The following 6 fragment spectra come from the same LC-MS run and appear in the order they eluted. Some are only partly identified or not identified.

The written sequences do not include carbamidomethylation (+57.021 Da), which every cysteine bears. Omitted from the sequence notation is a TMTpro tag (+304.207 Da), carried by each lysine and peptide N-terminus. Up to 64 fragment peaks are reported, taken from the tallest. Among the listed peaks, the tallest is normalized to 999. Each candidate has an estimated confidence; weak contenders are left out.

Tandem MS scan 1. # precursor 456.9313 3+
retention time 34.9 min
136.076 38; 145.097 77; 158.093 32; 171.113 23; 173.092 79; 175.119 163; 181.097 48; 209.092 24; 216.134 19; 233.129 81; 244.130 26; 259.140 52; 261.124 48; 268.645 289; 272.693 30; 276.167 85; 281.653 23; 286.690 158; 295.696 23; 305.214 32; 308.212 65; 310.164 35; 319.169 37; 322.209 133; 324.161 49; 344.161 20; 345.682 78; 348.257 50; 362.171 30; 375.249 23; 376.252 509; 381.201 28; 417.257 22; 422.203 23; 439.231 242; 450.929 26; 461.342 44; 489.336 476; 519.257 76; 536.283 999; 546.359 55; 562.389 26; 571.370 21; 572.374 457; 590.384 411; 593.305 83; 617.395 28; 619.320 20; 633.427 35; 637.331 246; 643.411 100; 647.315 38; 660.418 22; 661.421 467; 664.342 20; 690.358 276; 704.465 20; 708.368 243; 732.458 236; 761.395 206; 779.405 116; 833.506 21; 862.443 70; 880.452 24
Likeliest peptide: ALTAATPYTR (99%)
Protein: D-beta-hydroxybutyrate dehydrogenase, mitochondrial (Bdh1, Q80XN0)
Peptide ends: one end was not made by the enzyme
Peak assignments:
536.283 y4
376.252 b1
489.336 b2
661.421 b4
572.374 b3-18
590.384 b3
268.645 y4^2
690.358 y6-18
637.331 y5
708.368 y6
439.231 y3
732.458 b5
761.395 y7-18
175.119 y1
779.405 y7
643.411 b4-18
276.167 y2
233.129 internal-PY-28
173.092 internal-TA
345.682 y6-18^2
145.097 internal-TA-28
519.257 y4-17
862.443 y8-18
259.140 y2-17
348.257 a1
261.124 internal-PY
461.342 a2
136.076 imm Y
319.169 y5^2
633.427 a4
310.164 y5-18^2
305.214 whole tag
158.093 y1-17
362.171 internal-TPY
381.201 y7-18^2
450.929 precursor-18^3
244.130 internal-TAA
562.389 a3
880.452 y8
422.203 y3-17
833.506 b6
619.320 y5-18
344.161 internal-TPY-18
704.465 a5

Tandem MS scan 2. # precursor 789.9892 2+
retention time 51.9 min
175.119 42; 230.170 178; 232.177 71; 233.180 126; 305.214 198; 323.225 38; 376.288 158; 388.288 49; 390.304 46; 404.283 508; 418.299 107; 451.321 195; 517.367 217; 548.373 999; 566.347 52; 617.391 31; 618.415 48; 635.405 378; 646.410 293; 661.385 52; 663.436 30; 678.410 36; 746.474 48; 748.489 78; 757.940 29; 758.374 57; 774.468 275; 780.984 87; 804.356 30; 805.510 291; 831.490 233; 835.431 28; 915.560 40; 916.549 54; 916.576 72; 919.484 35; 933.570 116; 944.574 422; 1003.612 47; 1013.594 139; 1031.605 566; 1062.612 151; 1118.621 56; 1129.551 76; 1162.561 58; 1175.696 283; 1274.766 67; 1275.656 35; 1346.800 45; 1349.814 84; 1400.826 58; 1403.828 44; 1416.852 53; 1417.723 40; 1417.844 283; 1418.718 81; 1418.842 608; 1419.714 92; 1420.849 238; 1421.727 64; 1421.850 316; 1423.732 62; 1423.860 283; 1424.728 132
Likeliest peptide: VLEQGLSPK (99%)
Protein: Chaperone Ric-8A (Ric8a, Q3TIR3)
Peptide ends: one end was not made by the enzyme
Peak assignments:
548.373 y2
1031.605 b7
404.283 b1
944.574 b6
635.405 y3
646.410 b3
805.510 y5
1175.696 y8
774.468 b4
831.490 b5
517.367 b2
305.214 whole tag
451.321 y1
376.288 a1
1062.612 y7
1013.594 b7-18
933.570 y6
780.984 precursor-18^2
748.489 y4
916.576 a6
916.549 y6-17
618.415 a3
746.474 a4
1003.612 a7
915.560 y6-18
617.391 y3-18

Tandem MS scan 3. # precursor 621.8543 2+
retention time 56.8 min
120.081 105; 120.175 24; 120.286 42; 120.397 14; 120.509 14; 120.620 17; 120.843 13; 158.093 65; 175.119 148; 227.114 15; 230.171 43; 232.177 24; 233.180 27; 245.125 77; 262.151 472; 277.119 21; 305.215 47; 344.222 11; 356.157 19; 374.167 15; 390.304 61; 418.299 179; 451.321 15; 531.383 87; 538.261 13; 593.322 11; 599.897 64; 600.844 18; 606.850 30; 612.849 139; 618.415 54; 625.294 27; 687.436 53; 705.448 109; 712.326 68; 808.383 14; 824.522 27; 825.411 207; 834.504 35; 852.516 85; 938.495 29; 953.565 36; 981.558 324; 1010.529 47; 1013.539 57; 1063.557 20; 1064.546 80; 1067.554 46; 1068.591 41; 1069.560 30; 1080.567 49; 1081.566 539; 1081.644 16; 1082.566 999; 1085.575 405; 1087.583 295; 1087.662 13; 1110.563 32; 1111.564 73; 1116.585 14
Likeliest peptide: ILSSFESR (99%)
Peptide ends: one end was not made by the enzyme
Peak assignments:
262.151 y2
981.558 b6
825.411 y7
418.299 b1
175.119 y1
612.849 precursor-18^2
705.448 b4
120.081 imm F
531.383 b2
852.516 b5
245.125 y2-17
712.326 y6
158.093 y1-17
390.304 a1
618.415 b3
687.436 b4-18
305.215 whole tag
1068.591 b7
953.565 a6
834.504 b5-18
625.294 y5
824.522 a5
277.119 internal-FE
374.167 y3-17
808.383 y7-17
538.261 y4

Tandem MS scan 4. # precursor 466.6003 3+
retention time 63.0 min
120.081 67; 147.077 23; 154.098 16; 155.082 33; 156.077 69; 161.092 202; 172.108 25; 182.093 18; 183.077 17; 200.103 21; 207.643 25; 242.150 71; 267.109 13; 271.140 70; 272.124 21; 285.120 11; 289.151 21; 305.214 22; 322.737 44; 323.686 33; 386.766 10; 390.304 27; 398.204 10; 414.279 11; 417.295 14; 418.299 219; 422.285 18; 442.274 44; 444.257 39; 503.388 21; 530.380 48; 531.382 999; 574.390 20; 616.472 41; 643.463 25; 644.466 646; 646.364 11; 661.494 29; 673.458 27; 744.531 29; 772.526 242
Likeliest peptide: HFGLQILEH (85%)
Protein: Exportin-5 (Xpo5, Q924C1)
Peptide ends: one end was not made by the enzyme
Peak assignments:
156.077 y1
120.081 imm F
442.274 b1
444.257 b5^2
323.686 b3^2
305.214 whole tag
267.109 y2-18
646.364 b3
414.279 a1
285.120 y2
398.204 y3

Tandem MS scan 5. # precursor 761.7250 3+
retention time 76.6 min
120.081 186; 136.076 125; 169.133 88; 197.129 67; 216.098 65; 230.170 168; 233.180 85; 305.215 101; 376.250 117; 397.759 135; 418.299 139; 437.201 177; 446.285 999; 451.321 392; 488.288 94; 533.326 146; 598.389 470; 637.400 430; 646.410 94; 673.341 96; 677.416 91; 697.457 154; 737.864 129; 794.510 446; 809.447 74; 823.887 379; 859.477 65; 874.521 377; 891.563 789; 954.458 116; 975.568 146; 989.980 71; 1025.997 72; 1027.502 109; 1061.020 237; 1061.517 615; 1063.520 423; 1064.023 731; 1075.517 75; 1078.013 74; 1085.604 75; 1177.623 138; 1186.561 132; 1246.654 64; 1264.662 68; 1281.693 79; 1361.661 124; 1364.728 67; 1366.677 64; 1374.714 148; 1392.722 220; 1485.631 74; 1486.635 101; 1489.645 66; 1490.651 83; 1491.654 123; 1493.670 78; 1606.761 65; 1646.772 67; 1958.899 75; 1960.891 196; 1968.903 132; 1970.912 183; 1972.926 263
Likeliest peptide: ASLTLFCPEEGDWK with a sodium ion in place of a proton (+21.982 Da) (unlocalised) (40%)
Peak assignments:
637.400 y2
451.321 y1
120.081 imm F
1186.561 y7
376.250 b1
954.458 y13^2
305.215 whole tag
677.416 b4
1493.670 y9
809.447 y4
1646.772 b12
1606.761 y10

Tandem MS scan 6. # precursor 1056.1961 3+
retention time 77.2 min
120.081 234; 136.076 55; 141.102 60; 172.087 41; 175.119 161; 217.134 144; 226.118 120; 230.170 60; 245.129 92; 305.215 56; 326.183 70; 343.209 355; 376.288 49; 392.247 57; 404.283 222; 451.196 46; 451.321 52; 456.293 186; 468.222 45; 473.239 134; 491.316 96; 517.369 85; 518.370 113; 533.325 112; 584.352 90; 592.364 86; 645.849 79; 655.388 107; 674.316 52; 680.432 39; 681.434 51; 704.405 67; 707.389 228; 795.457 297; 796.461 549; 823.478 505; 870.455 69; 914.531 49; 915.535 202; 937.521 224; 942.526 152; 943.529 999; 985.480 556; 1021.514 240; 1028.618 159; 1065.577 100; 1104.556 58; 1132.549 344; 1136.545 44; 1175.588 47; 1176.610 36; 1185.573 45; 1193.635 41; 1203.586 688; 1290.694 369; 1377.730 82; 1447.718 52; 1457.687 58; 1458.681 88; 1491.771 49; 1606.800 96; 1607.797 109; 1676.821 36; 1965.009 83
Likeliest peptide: SVTDYDFAPFLN(deam)NSPQQNPAAQLPAR (90%); alternatively SVTDYDFAPFLNN(deam)SPQQNPAAQLPAR (10%)
Localization is not certain.
Protein: Unconventional myosin-VI (Myo6, Q64331)
Peak assignments (best match):
1203.586 b8
985.480 b6
823.478 y8
1290.694 y12
343.209 y3
1132.549 b7
120.081 imm F
707.389 b4
937.521 y9
456.293 y4
175.119 y1
217.134 internal-PF-28
473.239 internal-PFLN(deam)
226.118 internal-PQ
1607.797 y15 iso1
655.388 y6
1065.577 y10
491.316 b2
1606.800 y15
245.129 internal-PF
584.352 y5
592.364 b3
1377.730 y13
645.849 y12^2
326.183 y3-17
870.455 b5
1104.556 a7
392.247 b1
305.215 whole tag
136.076 imm Y
1447.718 b10
674.316 internal-PFLN(deam)NS
1491.771 y14
1175.588 a8
468.222 internal-PQQN
1185.573 b8-18
1193.635 y11
1176.610 y11-17

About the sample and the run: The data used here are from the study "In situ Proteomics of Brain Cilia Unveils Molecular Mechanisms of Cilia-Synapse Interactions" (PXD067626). Origin (species): Mus musculus. Proximity biotinylation with an Arl13b-TurboID knock-in mouse was used to map the proteome of primary cilia in brain and compare it with kidney cilia. Streptavidin-enriched biotinylated proteins from TurboID and control tissues were quantified by multiplexed TMTpro proteomics after high-pH fractionation. Sample conditions: extract: streptavidin-enriched biotinylated proteins; fraction: fraction 7. Cleavage enzyme: trypsin. The data were collected using HCD fragmentation.